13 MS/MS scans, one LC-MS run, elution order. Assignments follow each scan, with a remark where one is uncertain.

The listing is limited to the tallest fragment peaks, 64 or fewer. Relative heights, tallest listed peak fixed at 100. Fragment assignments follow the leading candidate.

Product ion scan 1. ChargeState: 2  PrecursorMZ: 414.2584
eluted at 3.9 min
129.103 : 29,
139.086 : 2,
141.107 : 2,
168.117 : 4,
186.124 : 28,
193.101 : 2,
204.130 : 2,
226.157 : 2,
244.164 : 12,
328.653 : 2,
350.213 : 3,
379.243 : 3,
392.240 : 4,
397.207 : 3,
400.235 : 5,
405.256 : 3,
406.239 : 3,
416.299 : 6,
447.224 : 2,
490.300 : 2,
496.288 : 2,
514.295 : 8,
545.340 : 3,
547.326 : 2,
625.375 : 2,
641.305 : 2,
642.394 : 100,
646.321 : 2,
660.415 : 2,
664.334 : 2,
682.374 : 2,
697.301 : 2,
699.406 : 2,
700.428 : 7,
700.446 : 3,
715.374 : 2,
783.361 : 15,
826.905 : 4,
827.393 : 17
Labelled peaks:
129.103  y1-H2O
186.124  b2
226.157  KP internal
405.256  prec-H2O 2+
416.299  y3
496.288  PELR internal
545.340  y4
625.375  y5-NH3
642.394  y5
Best hit: GKPELRK
Confidence: very low
Close rivals: n/a

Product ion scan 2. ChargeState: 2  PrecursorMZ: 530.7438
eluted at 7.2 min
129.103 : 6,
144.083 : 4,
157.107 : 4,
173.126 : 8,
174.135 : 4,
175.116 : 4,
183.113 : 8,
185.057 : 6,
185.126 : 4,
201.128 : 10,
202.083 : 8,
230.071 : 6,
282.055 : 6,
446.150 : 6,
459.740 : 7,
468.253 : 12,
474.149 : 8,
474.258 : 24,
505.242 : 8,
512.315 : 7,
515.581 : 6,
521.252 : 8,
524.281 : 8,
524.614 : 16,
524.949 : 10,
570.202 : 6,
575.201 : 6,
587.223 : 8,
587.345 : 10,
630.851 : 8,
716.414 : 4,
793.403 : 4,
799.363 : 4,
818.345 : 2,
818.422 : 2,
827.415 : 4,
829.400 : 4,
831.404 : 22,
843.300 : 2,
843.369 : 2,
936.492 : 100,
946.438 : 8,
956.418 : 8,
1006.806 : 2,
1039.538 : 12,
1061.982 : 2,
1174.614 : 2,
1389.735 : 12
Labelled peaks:
129.103  y1-H2O
202.083  a2
446.150  a4
474.149  b4
474.258  y4
570.202  b5-NH3
587.223  b5
587.345  y5
831.404  y7
946.438  y8
Best hit: NDDEIPETK
Confidence: moderate
Close rivals: n/a

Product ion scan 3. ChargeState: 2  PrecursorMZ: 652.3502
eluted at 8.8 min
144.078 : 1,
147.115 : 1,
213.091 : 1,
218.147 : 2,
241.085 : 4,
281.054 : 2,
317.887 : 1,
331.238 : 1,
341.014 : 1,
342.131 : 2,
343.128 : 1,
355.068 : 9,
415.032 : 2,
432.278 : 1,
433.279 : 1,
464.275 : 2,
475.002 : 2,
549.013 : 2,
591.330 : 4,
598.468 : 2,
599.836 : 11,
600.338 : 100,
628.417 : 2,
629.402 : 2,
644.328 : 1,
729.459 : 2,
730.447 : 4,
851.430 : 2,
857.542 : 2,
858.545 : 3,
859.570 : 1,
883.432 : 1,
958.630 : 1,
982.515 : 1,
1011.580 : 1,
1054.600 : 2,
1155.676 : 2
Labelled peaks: none
Best hit: no confident match

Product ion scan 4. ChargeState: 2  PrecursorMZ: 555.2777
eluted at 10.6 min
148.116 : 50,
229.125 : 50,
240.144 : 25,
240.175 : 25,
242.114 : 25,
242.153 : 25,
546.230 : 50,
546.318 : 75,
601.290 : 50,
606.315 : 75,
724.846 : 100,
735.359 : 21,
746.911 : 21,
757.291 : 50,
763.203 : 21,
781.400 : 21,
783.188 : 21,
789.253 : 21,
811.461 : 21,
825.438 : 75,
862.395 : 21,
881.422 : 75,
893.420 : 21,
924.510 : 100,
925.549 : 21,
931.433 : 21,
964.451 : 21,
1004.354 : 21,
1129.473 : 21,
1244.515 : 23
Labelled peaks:
606.315  y6
862.395  b8
881.422  y8
Best hit: EVFQDSGVTK
Confidence: low
Close rivals: n/a

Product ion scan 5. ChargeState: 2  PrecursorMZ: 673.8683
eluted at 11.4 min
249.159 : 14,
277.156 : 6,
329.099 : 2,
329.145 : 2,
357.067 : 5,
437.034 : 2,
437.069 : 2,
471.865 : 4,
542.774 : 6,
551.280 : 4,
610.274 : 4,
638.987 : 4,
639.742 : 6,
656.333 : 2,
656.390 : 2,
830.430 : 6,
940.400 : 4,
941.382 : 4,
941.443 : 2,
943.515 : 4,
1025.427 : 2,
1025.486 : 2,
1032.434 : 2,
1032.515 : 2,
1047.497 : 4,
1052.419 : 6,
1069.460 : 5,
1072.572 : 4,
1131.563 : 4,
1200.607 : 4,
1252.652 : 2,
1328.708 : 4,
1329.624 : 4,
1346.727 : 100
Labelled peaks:
830.430  b8
943.515  b9
1072.572  b10
1200.607  b11
1346.727  prec
Best hit: RAVSIESSIEQK
Confidence: low
Close rivals: n/a

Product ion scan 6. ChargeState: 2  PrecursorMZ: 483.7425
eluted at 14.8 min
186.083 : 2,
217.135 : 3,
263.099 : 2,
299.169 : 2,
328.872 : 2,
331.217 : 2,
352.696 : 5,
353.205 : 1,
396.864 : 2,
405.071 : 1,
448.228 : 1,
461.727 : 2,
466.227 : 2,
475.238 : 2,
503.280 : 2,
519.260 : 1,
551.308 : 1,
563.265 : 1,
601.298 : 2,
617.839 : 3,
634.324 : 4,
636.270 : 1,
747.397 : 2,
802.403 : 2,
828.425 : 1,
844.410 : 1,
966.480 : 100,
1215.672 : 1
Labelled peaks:
331.217  y2
475.238  prec-NH3 2+
636.270  b6
966.480  prec
Best hit: MSKSSDRR
Confidence: very low
Close rivals: n/a

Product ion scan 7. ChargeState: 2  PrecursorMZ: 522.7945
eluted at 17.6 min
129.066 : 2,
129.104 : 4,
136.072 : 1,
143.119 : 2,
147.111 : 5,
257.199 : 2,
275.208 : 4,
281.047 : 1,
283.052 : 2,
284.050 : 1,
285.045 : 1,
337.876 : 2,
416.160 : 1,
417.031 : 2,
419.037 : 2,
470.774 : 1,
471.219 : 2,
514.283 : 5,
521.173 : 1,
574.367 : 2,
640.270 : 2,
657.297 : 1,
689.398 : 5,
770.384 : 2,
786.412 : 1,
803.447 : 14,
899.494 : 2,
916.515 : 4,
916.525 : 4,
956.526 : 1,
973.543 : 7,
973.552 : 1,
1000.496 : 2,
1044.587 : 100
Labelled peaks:
129.066  b2
147.111  y1
257.199  y2-H2O
275.208  y2
471.219  b5
514.283  prec-NH3 2+
574.367  y4
640.270  b6-NH3
657.297  b6
689.398  y5
770.384  b7
786.412  y6-NH3
803.447  y6
899.494  y7-NH3
916.525  y7
956.526  y8-NH3
973.543  y8
1044.587  prec
Best hit: AGLNDWIKK
Confidence: very high
Close rivals: n/a
Modified residues: none
Mass error: -1.8 ppm
Intensity explained: 85%
Order taken from the database: none

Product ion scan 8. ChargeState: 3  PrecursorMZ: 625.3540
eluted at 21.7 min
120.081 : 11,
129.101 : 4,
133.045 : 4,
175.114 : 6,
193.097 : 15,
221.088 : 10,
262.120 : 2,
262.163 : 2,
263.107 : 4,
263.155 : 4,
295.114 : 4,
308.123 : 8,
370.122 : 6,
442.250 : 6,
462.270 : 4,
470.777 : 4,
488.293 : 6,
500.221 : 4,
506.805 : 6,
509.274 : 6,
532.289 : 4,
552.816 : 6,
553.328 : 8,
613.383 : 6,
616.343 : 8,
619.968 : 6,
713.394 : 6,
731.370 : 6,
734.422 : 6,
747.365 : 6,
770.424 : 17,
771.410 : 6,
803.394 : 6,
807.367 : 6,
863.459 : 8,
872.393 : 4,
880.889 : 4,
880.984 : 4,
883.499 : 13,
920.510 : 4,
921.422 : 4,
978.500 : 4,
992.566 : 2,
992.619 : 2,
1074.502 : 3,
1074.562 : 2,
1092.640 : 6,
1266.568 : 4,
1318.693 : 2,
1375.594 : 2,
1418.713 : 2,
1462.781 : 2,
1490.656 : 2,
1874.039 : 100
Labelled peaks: none
Best hit: no reliable match

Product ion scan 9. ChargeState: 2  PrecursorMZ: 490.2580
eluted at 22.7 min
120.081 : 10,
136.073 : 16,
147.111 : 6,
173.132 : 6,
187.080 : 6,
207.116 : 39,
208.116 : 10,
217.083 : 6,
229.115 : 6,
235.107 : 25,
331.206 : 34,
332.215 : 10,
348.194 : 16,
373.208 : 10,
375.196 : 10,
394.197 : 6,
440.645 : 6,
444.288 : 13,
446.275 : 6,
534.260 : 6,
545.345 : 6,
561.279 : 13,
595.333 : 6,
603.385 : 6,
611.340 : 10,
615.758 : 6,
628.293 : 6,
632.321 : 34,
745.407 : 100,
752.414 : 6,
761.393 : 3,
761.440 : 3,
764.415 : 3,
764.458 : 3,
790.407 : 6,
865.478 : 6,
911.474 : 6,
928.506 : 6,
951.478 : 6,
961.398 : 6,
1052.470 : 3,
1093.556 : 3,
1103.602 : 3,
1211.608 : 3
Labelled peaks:
120.081  imm F
147.111  y1
207.116  a2
235.107  b2
348.194  b3
373.208  y7 2+
534.260  b5
561.279  y5
632.321  y6
745.407  y7
Best hit: SFLADLDAK
Confidence: moderate
Close rivals: n/a

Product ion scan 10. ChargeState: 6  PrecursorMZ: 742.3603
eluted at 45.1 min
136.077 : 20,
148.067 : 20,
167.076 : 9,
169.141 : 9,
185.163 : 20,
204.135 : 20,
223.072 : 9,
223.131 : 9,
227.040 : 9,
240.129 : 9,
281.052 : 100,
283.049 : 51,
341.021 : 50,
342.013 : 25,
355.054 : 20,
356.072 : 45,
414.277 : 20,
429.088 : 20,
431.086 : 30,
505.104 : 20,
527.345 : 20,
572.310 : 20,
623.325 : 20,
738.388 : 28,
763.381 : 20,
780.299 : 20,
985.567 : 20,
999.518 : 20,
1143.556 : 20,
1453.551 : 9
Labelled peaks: none
Best hit: unknown

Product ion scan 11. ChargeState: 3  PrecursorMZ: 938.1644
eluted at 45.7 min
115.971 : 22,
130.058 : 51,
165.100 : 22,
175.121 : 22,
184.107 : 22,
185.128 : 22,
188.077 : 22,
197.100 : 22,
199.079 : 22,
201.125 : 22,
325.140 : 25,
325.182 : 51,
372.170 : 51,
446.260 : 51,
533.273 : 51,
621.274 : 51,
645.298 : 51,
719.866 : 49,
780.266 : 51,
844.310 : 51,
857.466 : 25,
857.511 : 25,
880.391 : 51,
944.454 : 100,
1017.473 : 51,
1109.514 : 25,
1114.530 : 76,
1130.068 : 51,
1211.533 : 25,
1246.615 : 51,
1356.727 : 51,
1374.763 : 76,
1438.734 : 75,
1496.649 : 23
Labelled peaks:
645.298  y5
719.866  y13 2+
944.454  y8
1114.530  y10
1356.727  b14-H2O
1374.763  b14
1438.734  y13
Best hit: FSGVAVASLLQSLTPNLAVGLETM(+15.99)YSK
Confidence: low
Close rivals: n/a

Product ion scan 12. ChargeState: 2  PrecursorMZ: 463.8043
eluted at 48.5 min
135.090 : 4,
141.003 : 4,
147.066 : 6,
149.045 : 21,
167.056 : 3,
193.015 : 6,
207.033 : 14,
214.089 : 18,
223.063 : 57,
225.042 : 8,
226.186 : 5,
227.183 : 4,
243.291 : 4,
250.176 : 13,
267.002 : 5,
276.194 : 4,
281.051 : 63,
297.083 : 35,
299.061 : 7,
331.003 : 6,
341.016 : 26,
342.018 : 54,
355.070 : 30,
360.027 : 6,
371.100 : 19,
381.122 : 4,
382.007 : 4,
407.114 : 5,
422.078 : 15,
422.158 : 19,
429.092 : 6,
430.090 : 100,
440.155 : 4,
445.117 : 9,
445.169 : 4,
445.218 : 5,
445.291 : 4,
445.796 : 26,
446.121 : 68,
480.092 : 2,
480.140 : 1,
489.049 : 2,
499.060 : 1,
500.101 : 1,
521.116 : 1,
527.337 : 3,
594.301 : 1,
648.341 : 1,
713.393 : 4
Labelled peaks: none
Best hit: unidentified

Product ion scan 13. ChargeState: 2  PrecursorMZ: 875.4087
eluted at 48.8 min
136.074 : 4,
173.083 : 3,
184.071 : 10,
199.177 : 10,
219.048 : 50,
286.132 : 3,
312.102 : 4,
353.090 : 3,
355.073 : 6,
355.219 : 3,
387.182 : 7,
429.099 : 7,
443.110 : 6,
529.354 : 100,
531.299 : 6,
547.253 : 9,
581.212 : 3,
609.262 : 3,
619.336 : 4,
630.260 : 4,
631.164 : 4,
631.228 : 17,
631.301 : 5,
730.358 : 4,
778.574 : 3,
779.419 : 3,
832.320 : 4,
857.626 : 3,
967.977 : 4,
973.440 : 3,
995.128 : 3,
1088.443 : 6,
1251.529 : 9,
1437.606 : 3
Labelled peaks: none
Best hit: no reliable match

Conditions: Schwanniomyces etchellsii was grown in freshwater-based (YPD) or seawater-based (SW-YPD) medium and sampled at different growth stages. Proteomes were compared to find molecular features behind its halotolerance. Experimental condition: organism: Schwanniomyces etchellsii; strain: CECT 11406; material: yeast cells. The proteins underwent trypsin digestion. Spectra from TripleTOF 6600+.